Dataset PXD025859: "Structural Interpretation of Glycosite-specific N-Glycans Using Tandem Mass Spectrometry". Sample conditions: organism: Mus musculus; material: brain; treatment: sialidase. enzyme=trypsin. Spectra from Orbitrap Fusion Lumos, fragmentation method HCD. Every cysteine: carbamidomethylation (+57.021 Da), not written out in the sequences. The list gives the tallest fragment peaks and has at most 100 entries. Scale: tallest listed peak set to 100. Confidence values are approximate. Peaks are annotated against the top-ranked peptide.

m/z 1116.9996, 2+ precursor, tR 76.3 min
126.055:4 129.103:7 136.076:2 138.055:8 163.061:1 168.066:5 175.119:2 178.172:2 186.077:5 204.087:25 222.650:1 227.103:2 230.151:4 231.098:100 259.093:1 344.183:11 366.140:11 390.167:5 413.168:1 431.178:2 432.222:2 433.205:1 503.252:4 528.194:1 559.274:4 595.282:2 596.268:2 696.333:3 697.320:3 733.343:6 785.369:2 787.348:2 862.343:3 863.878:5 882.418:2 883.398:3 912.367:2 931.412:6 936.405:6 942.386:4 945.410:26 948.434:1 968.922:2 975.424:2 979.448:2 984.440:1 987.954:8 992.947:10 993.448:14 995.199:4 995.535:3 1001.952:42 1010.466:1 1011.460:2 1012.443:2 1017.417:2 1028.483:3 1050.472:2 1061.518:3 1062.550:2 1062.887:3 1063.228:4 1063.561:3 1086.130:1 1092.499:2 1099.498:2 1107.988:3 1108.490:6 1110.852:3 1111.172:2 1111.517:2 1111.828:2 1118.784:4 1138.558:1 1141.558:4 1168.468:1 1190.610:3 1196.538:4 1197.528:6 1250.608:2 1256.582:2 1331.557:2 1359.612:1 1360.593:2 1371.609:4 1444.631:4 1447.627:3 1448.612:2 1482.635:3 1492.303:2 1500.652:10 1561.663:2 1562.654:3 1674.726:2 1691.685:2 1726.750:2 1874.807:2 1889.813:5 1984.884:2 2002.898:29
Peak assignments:
Imm-Y 136.076
y1 175.119
b4-17 413.168
y3 432.222
y4 595.282
y5 696.333
b7 787.348
y6 882.418
y7-17 993.448
y7 1010.466
parent-18(2+) 1107.988
parent-17(2+) 1108.490
y9 1196.538
y10 1359.612
y12 1561.663
y12 13C 1562.654
Likeliest peptide: TVNDLEDSYGQ(+0.98)QWTYEQR (confidence 45%) or TVNDLEDSYGQQWTYEQ(+0.98)R (confidence 20%) or TVNDLEDSYGQQ(+0.98)WTYEQR (confidence 20%)